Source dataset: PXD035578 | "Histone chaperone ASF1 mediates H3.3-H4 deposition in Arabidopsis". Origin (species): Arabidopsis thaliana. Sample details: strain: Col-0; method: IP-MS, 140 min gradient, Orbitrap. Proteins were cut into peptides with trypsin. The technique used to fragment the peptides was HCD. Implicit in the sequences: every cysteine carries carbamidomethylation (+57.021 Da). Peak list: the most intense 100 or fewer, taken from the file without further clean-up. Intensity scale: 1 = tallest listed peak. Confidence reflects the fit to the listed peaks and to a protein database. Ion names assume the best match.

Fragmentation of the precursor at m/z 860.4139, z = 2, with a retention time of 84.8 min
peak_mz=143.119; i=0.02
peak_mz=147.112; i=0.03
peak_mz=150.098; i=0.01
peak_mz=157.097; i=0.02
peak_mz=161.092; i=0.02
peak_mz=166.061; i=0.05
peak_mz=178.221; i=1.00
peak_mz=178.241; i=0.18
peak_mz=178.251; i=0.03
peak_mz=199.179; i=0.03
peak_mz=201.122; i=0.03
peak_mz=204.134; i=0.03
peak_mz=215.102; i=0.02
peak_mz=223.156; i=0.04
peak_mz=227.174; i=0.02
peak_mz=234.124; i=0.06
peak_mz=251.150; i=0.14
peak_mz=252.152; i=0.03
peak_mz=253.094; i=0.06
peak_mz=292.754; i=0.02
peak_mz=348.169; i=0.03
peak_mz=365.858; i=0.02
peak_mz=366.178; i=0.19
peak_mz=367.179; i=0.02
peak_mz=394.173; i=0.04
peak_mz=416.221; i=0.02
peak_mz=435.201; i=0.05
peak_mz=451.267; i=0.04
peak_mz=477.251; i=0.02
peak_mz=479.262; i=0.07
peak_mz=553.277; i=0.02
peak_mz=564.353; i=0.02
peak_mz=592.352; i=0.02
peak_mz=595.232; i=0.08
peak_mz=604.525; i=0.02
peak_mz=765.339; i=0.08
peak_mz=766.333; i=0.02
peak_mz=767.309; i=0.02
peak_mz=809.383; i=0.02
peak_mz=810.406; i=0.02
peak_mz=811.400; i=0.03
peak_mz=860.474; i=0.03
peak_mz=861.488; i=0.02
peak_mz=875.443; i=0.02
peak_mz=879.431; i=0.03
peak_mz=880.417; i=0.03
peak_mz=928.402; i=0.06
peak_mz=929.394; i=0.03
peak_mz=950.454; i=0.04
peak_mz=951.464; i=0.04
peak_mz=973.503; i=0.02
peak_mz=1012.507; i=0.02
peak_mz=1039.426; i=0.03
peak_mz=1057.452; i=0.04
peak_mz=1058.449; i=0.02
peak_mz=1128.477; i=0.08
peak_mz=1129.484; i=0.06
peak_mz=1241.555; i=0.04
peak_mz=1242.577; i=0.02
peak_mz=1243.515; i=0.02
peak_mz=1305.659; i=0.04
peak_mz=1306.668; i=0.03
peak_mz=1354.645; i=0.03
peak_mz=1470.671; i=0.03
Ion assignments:
y1 +K 147.112
y2 +G 204.134
y4 +CA 435.201
y5 +C 595.232
y7 +GL 765.339
y8 +Y 928.402
y9 +E 1057.452
y10 +A 1128.477
y11 +L 1241.555
y12 +L 1354.645
b2 +LH 251.150
b3 +D 366.178
b4 +L 479.262
b5 +L 592.352
b9 1012.507
y9-H2O 1039.426
b3-H2O 348.169
a2 223.156
a4 451.267
a5 564.353
b2 13C 252.152
b3 13C 367.179
y9 13C 1058.449
y10 13C 1129.484
Candidate: LHDLLAEYGLCCAGK, secure
Mods: only the fixed ones
Mass error: +0.7 ppm
Bonds covered: 12 of 14
Measured neutral mass: 1718.813 Da
Residues the ladder does not order: L1-H2, C12-A13